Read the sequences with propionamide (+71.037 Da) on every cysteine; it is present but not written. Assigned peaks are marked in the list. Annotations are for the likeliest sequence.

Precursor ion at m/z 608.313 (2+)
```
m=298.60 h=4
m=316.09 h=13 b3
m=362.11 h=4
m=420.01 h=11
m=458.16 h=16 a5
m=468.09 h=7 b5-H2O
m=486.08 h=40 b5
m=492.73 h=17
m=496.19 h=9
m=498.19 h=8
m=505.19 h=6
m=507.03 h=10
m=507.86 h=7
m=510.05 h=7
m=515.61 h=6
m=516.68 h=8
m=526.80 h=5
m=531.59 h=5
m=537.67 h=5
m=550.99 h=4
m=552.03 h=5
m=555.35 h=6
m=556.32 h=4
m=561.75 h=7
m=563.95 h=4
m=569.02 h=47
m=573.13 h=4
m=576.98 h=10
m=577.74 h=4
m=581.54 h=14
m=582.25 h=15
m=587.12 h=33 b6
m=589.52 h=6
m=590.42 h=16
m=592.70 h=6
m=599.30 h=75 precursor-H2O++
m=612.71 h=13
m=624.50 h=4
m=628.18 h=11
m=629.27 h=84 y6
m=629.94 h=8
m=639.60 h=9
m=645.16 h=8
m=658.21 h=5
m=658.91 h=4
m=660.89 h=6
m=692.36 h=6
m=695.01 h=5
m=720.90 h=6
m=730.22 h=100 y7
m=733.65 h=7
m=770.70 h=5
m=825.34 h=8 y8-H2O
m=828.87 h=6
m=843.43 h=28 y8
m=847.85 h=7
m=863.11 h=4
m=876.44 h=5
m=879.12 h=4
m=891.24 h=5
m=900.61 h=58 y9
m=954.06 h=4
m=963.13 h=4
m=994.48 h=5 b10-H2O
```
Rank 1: SDLGLTPVNDGK
Chance of being right: 0.90
Molecular formula: C51H86N14O20
Matched intensity: 54%
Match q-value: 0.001
Protein: Ribosome-recycling factor (frr, A0ABQ0EA64)
Residues: 86-97
Observed mass: 1214.611 Da
Residues whose order the peaks leave open: S1-L3, P7-K12

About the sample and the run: Source organism: Desulfovibrio falkowii. Sample conditions: strain: G11 (DSM 7057); material: cells; medium: heterotrophic (acetate/H2/CO2/sulphate); time: late exponential phase. The proteins had been digested by trypsin. The mass spectrometer used was LTQ Orbitrap, with CID as the fragmentation method. Expect fragment mass errors of up to 0.5 m/z.